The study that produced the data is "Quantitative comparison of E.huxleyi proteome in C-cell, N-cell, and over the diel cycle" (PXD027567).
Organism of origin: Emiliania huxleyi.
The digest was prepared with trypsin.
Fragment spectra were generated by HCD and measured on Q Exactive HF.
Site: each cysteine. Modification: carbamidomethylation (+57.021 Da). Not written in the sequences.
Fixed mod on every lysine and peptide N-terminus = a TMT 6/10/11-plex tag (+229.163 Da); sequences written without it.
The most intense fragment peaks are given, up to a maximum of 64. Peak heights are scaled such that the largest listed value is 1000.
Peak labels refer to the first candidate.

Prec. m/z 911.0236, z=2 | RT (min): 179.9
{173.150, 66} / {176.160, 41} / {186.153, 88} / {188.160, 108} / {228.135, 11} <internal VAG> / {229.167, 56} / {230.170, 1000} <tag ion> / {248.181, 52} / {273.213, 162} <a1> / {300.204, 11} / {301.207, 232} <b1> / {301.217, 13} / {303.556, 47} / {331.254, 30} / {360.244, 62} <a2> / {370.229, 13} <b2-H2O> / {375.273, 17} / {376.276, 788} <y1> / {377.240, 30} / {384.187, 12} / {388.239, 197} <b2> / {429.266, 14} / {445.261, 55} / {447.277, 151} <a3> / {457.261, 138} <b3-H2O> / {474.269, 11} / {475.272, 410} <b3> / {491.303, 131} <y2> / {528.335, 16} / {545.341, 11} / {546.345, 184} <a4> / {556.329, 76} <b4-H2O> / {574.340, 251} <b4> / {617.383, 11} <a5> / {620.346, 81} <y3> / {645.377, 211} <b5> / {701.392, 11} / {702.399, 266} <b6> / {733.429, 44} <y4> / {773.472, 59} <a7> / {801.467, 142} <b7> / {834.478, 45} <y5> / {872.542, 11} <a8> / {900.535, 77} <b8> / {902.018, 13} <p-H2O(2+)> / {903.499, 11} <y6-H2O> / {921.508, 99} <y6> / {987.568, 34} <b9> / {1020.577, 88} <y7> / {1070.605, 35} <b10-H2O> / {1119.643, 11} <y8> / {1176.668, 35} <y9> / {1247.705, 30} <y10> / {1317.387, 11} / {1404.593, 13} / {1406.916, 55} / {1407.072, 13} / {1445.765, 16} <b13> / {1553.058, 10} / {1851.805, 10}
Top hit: ASSVAGVVSTLEDK (99%)
Intensity explained: 86%
Bond coverage: 13 of 13
Protein: ATP synthase subunit alpha, chloroplastic (atpA, Q4G397)
Residues: 203-216
Residues the ladder does not order: none